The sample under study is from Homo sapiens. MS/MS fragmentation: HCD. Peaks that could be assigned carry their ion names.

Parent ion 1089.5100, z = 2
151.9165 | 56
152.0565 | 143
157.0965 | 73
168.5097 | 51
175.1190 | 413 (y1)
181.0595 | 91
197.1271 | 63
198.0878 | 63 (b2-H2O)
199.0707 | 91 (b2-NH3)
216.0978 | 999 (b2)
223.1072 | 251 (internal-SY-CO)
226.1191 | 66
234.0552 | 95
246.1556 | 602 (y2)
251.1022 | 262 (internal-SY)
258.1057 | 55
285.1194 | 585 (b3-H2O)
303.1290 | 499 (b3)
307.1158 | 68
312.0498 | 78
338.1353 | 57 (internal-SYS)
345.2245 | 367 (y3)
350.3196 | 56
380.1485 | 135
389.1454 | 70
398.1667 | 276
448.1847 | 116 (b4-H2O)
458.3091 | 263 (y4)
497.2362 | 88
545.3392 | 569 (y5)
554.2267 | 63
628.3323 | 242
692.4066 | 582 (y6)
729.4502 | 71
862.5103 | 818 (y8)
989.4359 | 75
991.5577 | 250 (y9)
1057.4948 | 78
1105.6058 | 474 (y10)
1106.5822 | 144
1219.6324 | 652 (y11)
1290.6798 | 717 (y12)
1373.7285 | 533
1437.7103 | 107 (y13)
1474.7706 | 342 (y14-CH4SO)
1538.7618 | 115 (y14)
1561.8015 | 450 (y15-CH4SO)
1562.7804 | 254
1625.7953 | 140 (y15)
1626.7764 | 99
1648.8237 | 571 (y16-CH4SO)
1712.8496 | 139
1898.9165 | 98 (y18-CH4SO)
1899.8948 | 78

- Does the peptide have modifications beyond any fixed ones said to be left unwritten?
  Yes. Modification(s): oxidation on M8.

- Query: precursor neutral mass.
  The neutral mass is 2177.005 Da, from (m/z − 1.00728) × 2.

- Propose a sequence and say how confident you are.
  SQSYSSTM(+15.99)ANNEGLFSLVAR
Match probability: 0.99

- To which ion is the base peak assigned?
  The ion at m/z 216.0978 is b2, corresponding to the first 2 residues (SQ), charge 1+.

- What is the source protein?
  Nicotinamide N-methyltransferase (NNMT, P40261), residues 239 to 258.

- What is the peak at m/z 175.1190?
  m/z 175.1190 is due to y1, that is, the last residue (R), charge 1+.